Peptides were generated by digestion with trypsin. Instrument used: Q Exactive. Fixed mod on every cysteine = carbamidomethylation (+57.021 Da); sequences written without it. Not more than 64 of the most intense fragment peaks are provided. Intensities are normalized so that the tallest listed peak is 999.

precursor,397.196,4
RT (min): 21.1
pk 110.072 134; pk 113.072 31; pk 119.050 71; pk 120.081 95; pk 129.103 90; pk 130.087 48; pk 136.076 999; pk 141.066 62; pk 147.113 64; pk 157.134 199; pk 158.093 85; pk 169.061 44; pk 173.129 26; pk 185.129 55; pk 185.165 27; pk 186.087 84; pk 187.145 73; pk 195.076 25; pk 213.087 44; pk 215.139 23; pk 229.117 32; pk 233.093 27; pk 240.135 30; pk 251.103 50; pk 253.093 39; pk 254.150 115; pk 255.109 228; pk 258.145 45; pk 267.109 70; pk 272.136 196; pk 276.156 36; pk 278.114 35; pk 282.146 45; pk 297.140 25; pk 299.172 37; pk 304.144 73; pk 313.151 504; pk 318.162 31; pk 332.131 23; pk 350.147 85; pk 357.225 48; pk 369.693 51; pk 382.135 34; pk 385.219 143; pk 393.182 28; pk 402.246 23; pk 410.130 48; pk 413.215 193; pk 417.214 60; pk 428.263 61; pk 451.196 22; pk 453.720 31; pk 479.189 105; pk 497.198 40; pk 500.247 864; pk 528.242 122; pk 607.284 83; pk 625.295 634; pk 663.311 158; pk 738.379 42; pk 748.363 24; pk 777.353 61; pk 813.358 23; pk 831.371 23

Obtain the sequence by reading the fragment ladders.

For precursor m/z 397.196 and charge 4+: neutral mass 1584.755 Da.

Start at 19.018 (water plus a proton) and follow the y series from the C-terminus:
y1 147.113: +128.095 = K
y2 276.156: +129.043 = E
y3 413.215: +137.059 = H
y4 528.242: +115.027 = D
y5 625.295: +97.053 = P
y6 738.379: +113.084 = L/I
The last y ion falls 847.38 short of MH+, which corresponds to a stretch of undetermined residues

The b ladder begins at 1.007 (a proton) and is read from the N-terminus:
b2 272.136: +271.129 = a gap that may be D + R (this step gives no order)
b3 385.219: +113.083 = L/I
b4 500.247: +115.028 = D
b5 663.311: +163.064 = Y
b6 777.353: +114.042 = N

b 777.353 plus y 738.379 differs from the neutral mass plus two protons by 71.04 = A

Result: <gap 271.129>LDYNALPDHEK, incomplete where a mass is shown. Mass does not tell L from I, so L stands for either.

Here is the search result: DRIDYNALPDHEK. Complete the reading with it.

271.129: DR, 271.128 by calculation
Its calculated mass is 1584.753 Da, and the precursor gives 1584.755.

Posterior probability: 99%
Peak identities: 110.072 Imm-H | 129.103 y1-H2O | 130.087 y1-NH3 | 136.076 Imm-Y | 147.113 y1 | 157.134 int(AL-CO) | 158.093 int(NA-CO) | 185.129 int(AL) | 186.087 int(NA) | 213.087 int(PD) | 229.117 int(ID) | 253.093 int(DH) | 255.109 b2-NH3 | 258.145 y2-H2O | 267.109 int(HE) | 272.136 b2 | 276.156 y2 | 278.114 int(YN) | 299.172 int(NAL) | 304.144 y5-H2O 2+ | 313.151 y5 2+ | 350.147 int(PDH) | 357.225 a3 | 369.693 y6 2+ | 382.135 int(DHE) | 385.219 b3 | 413.215 y3 | 453.720 y8-NH3 2+ | 479.189 int(PDHE) | 500.247 b4 | 528.242 y4 | 607.284 y5-H2O | 625.295 y5 | 663.311 b5 | 738.379 y6 | 777.353 b6 | 831.371 b7-NH3